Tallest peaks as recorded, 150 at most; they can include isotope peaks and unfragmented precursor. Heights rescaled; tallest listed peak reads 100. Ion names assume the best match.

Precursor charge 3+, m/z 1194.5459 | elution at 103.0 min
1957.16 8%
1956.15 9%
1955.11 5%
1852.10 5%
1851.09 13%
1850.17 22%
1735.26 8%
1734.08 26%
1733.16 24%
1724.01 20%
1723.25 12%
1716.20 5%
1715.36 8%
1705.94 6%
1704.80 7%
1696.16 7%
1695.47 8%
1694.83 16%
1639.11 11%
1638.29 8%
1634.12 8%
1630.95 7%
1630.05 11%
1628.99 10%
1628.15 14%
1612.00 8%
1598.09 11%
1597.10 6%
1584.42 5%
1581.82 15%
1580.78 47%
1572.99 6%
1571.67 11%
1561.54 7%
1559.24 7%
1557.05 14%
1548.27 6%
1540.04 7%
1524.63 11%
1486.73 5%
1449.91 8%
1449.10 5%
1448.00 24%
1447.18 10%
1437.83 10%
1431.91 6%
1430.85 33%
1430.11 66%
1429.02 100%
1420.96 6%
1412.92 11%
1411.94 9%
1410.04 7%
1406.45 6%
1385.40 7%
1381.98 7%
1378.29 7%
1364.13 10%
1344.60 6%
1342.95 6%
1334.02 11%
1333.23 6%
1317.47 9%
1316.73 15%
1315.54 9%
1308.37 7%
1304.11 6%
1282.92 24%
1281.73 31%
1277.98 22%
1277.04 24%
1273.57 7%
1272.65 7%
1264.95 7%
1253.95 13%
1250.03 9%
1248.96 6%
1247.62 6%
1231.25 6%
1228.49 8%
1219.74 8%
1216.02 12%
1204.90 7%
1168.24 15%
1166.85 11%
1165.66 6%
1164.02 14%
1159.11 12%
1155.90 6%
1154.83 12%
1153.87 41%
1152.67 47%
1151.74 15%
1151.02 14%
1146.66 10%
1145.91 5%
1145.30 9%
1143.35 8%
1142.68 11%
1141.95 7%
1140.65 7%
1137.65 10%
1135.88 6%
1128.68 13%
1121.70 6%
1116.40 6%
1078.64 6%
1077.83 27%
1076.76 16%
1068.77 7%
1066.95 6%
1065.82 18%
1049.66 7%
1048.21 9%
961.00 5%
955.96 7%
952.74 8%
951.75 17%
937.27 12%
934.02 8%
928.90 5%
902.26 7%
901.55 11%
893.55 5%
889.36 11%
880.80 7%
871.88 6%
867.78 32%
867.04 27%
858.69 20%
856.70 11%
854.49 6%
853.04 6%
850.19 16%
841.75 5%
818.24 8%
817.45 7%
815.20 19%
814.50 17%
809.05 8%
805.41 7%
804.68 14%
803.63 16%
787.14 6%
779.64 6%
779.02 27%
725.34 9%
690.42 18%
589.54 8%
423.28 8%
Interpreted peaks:
1429.02	y12
1430.11	y12 iso1
1152.67	y10
1430.85	b13-NH3
1281.73	y11
1077.83	b19²⁺
1734.08	b15 iso1
1448.00	b13
1733.16	b15
1282.92	y11 iso1
1277.04	b11
1850.17	y16
1277.98	b11 iso1
690.42	y6
1065.82	y9
951.75	y8
1076.76	b9
850.19	y15²⁺
1628.15	y14
1557.05	y13
1851.09	y16 iso1
1253.95	y22²⁺
1723.25	y30²⁺
1216.02	b21²⁺
1571.67	y27-H2O²⁺
856.70	b7
1334.02	b12
1628.99	y14 iso1
1411.94	y12-NH3
952.74	y8 iso1
1634.12	b14
589.54	y5
1540.04	y13-NH3
1561.54	b27²⁺
1597.10	b28²⁺
1431.91	b13-NH3 iso1
1066.95	y9 iso1
1449.10	b13 iso1
1955.11	b17
Likeliest peptide: HGLDNYRGYSLGNWVC(+47.98)AAKFESNFNTQATNR (probable)
Modified residues: trioxidation on C16
Formula: C154H225N47O51S
Protein: Lysozyme C (LYZ, P00698)
Protein's organism: Gallus gallus

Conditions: The sample originates from Gallus gallus. Experimental condition: strain: Lohmann Tradition laying hens; material: egg vitelline membrane; time: 0 days (freshly laid); treatment: none (freshly laid). The digestion used trypsin. Analysis was carried out on LTQ Orbitrap Velos. MS2 resolution: low (0.5 m/z tolerance).